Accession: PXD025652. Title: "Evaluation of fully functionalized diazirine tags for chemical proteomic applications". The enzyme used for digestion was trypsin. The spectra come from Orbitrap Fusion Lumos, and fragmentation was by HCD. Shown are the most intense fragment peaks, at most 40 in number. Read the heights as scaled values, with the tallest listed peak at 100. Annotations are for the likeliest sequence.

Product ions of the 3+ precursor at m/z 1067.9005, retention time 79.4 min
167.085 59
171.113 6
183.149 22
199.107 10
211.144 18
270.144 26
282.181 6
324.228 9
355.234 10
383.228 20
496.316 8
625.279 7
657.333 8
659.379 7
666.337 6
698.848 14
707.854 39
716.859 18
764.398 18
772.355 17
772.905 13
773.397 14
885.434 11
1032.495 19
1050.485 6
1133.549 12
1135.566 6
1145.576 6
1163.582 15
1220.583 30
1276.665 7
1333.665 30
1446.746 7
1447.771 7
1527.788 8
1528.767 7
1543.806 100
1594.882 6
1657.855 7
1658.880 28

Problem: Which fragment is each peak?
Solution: y5 = 625.279; y6 +F = 772.355; y7 +L = 885.434; y8 +F = 1032.495; y9 +T = 1133.549; y10 +S = 1220.583; y11 +L = 1333.665; y12 +I = 1446.746; y13 +P = 1543.806; b2 +TP = 199.107; b3 +A = 270.144; b4 +I = 383.228; b5 +I = 496.316; b6 +Y = 659.379; b12^2 = 666.337; b13^2 +T = 716.859; b14^2 +L = 773.397; b15 +I = 1658.880; b12-18^2 = 657.333; b13-18^2 = 707.854; b14-18 = 1527.788; b14-18^2 = 764.398; b15-64 = 1594.882; a2 = 171.113; a4 = 355.234; internal IP-28 = 183.149; internal IP = 211.144; internal PAI = 282.181; internal LIP = 324.228

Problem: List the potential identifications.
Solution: TPAIIYSVHTM[+15.9949]TTLIPILSTFLFEDFSK (0.99)

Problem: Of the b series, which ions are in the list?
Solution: b2, b3, b4, b5, b6, b12, b13, b14 and b15.

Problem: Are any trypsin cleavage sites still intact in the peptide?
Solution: Missed sites: 0.

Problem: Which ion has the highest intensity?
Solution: The ion observed at m/z 1543.806 is y13. It represents the last 13 residues (PILSTFLFEDFSK), charge 1+.